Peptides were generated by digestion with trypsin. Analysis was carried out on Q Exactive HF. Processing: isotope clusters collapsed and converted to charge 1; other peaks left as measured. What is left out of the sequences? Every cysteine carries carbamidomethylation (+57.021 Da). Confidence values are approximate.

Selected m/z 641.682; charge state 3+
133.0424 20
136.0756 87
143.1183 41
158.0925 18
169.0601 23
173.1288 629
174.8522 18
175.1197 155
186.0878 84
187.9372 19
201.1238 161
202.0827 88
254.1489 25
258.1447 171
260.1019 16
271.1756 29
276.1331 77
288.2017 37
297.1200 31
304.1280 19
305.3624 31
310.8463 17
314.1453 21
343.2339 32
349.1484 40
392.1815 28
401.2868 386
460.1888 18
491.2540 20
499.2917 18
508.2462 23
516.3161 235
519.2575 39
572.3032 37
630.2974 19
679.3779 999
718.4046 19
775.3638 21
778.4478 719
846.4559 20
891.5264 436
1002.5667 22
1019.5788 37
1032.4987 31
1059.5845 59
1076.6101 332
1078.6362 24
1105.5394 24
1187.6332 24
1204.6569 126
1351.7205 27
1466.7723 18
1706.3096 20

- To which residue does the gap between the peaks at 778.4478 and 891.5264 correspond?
  Delta = 113.0786; match: leucine or isoleucine (L/I) (residue mass 113.0841).

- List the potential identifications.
  SIGISNFQGQLVYDLLR
Confidence in the match: secure
Close rivals: -

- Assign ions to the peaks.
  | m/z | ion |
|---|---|
| 175.1197 | y1+ |
| 288.2017 | y2+ |
| 401.2868 | y3+ |
| 516.3161 | y4+ |
| 679.3779 | y5+ |
| 778.4478 | y6+ |
| 891.5264 | y7+ |
| 1019.5788 | y8+ |
| 1076.6101 | y9+ |
| 1204.6569 | y10+ |
| 1351.7205 | y11+ |
| 201.1238 | b2+ |
| 258.1447 | b3+ |
| 572.3032 | b6+ |
| 1032.4987 | b10+ |
| 158.0925 | y1-NH3+ |
| 271.1756 | y2-NH3+ |
| 499.2917 | y4-NH3+ |
| 1002.5667 | y8-NH3+ |
| 1059.5845 | y9-NH3+ |
| 1187.6332 | y10-NH3+ |
| 173.1288 | a2+ |
| 186.0878 | int QG |
| 202.0827 | int SN |
| 276.1331 | int FQ |
| 314.1453 | int QGQ |
| 349.1484 | int SNF |
| 392.1815 | int YDL |
| 136.0756 | imm Y |

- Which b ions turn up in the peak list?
  b2, b3, b6 and b10.

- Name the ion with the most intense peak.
  Peak m/z 679.3779 -> y5+: the last 5 residues (YDLLR), charge 1+.

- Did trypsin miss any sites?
  Zero.